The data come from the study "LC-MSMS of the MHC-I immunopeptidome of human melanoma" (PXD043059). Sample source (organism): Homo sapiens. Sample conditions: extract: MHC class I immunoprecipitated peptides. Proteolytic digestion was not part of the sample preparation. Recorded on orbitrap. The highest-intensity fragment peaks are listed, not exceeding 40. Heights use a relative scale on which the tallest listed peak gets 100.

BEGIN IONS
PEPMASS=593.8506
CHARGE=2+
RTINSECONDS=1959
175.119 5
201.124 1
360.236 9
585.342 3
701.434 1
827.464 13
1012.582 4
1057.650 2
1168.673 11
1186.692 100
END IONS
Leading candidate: EVTRILDGKR (prob. 0.90)
Elemental formula: C50H91N17O16
Calculated mass: 1185.6830 Da
Precursor mass error: +3.1 ppm
Matched intensity: 93%
Bonds covered: 4 of 9
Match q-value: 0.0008
Protein: SH3 domain-binding glutamic acid-rich-like protein 3 (SH3BGRL3, Q9H299)
Species: Homo sapiens
Observed mass: 1185.687 Da
Fragment assignments: {"y1 +R": 175.119, "y3 +GK": 360.236, "y6 +ILD": 701.434, "y9 +VTR": 1057.650, "b7": 827.464, "b9 +GK": 1012.582, "a2": 201.124, "parent-NH3 2+": 585.342, "parent": 1186.692}